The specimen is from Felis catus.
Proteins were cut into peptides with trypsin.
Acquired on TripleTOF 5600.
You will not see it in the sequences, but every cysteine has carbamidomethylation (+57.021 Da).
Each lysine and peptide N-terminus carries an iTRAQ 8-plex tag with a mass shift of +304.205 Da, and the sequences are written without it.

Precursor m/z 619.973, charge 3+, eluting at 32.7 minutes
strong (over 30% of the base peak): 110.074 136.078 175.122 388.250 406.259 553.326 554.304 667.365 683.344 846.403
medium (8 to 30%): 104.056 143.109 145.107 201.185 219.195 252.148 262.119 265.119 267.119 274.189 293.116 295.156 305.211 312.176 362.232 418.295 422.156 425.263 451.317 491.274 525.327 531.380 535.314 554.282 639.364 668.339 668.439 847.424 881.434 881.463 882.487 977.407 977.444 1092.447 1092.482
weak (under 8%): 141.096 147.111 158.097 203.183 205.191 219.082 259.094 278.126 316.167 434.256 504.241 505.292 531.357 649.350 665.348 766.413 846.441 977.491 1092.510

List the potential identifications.
1. TFNVDMYEEIHR (confident)

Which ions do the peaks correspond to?
110.07 -> immonium H; 136.08 -> immonium Y; 175.12 -> y(1); 262.12 -> int(FN); 295.16 -> y(2)-NH3; 305.21 -> cleaved tag; 312.18 -> y(2); 406.26 -> b(1); 422.16 -> int(YEE); 425.26 -> y(3); 525.33 -> a(2); 535.31 -> b(2)-H2O; 553.33 -> b(2); 554.30 -> y(4); 639.36 -> a(3); 649.35 -> b(3)-H2O; 667.37 -> b(3); 683.34 -> y(5); 846.40 -> y(6); 881.46 -> b(5); 977.44 -> y(7); 1092.48 -> y(8)

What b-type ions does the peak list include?
b1, b2, b3 and b5.

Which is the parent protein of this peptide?
PCI domain-containing protein (GPS1, A0ABI7XVV1), residues 276 to 287.

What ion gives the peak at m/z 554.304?
Peak at m/z 554.304, assigned y(4): the last 4 residues (EIHR), charge 1+.

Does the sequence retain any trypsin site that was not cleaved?
Zero.